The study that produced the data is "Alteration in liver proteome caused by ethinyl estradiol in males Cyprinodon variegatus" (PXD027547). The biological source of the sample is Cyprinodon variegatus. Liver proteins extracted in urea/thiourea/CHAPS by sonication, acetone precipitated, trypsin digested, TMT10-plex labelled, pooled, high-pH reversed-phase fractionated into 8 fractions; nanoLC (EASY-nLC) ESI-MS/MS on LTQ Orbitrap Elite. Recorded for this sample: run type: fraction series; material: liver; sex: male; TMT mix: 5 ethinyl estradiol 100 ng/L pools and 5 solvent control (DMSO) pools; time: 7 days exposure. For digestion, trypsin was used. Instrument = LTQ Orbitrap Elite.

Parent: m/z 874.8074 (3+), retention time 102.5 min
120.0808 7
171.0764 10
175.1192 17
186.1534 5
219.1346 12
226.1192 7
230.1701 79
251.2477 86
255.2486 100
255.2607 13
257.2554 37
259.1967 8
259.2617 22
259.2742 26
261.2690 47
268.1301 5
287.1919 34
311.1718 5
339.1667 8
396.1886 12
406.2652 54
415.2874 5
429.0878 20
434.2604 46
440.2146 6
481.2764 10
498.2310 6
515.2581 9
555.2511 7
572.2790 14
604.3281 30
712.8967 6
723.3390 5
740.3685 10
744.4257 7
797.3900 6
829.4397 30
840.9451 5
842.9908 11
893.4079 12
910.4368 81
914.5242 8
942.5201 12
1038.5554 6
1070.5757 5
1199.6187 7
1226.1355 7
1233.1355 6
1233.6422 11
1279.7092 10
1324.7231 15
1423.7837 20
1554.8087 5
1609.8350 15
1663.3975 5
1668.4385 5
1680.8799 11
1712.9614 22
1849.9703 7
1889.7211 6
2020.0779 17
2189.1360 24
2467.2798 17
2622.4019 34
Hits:
  (tmt)-GFP(ox)GPAGLAGEVGK(tmt)P(ox)GPAGPGGER (prob. 90%)
PTMs: a TMT 6/10/11-plex tag on the N-terminus, oxidation on P3, a TMT 6/10/11-plex tag on K14 and oxidation on P15
Molecular formula: C110[13C]8H186N30[15N]2O35
Calculated monoisotopic mass: 2621.3967 Da
Neutral mass: 2621.400 Da
Order taken from the database: P5-G7, G13-K14, P17-A18, P20-E23
Annotation:
- 175.1192: y1
- 515.2581: y5
- 572.2790: y6
- 740.3685: y8
- 797.3900: y9
- 910.4368: y10
- 1324.7231: y12
- 1423.7837: y13
- 1609.8350: y15
- 1680.8799: y16
- 840.9451: y16(2+)
- 1038.5554: y21(2+)
- 2189.1360: y22
- 287.1919: b1
- 434.2604: b2
- 604.3281: b4
- 829.4397: b7
- 942.5201: b8
- 1070.5757: b10
- 1199.6187: b11
- 1712.9614: b14
- 498.2310: y5-17
- 555.2511: y6-17
- 723.3390: y8-17
- 893.4079: y10-17
- 259.1967: a1
- 406.2652: a2
- 914.5242: a8
- 2622.4019: p
- 171.0764: int(P(ox)G)
- 226.1192: int(GPA)
- 268.1301: int(P(ox)GP)
- 339.1667: int(P(ox)GPA)
- 396.1886: int(P(ox)GPAG)
- 415.2874: int(GK(tmt))
- 120.0808: imm. F
- 230.1701: whole tag